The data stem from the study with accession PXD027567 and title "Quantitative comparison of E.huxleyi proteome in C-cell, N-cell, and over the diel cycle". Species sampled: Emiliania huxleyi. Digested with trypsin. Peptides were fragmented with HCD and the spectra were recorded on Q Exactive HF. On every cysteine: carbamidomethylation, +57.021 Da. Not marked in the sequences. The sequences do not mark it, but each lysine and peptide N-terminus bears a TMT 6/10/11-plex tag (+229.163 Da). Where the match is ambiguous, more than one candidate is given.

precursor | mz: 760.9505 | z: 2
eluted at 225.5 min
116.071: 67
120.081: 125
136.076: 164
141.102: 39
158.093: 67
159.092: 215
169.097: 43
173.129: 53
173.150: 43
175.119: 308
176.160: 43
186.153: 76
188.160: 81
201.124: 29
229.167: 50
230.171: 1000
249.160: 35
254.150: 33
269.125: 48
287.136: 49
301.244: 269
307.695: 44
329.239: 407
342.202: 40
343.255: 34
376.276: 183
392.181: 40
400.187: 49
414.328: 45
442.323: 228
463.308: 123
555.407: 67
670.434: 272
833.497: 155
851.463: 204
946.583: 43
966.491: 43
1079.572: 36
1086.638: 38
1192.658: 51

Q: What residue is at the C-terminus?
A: It is arginine (R).

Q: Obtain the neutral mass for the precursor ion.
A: Subtract 1.00728 from the m/z and multiply the result by 2: 1519.886 Da.

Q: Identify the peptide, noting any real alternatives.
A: VLIDYIASIER
Probability: 99%

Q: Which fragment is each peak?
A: 175.119 [y1], 851.463 [y7], 966.491 [y8], 1079.572 [y9], 1192.658 [y10], 329.239 [b1], 442.323 [b2], 555.407 [b3], 670.434 [b4], 833.497 [b5], 946.583 [b6], 158.093 [y1-NH3], 287.136 [y2-NH3], 1086.638 [b8-H2O], 301.244 [a1], 414.328 [a2], 173.129 [internal SI-CO], 201.124 [internal SI], 342.202 [internal LID], 392.181 [internal IDY], 136.076 [imm Y], 230.171 [intact tag]

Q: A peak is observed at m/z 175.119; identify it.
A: Peak at m/z 175.119, assigned y1: the last residue (R), charge 1+.